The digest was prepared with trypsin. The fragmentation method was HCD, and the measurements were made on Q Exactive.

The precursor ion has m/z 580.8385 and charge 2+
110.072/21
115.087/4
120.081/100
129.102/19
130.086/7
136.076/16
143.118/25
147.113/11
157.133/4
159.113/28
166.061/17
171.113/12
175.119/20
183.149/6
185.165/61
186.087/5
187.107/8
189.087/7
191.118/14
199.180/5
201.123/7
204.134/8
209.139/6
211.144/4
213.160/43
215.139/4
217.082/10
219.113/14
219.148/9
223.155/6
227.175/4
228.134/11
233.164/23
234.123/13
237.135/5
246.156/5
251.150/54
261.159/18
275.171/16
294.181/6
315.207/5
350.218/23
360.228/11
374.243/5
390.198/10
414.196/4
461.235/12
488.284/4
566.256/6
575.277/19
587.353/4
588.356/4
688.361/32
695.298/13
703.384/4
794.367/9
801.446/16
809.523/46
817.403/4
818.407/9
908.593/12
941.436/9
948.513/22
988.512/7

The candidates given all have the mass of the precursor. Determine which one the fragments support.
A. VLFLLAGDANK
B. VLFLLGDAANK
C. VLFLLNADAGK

VLFLLNADAGK (C). A count of matched b and y ions gives 8 for A, 8 for B and 11 for C.

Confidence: high
Interpreted peaks: imm F = 120.08, y1-H2O = 129.10, y1-NH3 = 130.09, y1 = 147.11, a2 = 185.17, y2-NH3 = 187.11, y2 = 204.13, b2 = 213.16, y3 = 275.17, b3 = 360.23, LFL internal = 374.24, y4 = 390.20, LNAD internal = 414.20, y5 = 461.24, FLLN internal = 488.28, y6 = 575.28, y7 = 688.36, y8 = 801.45, y9 = 948.51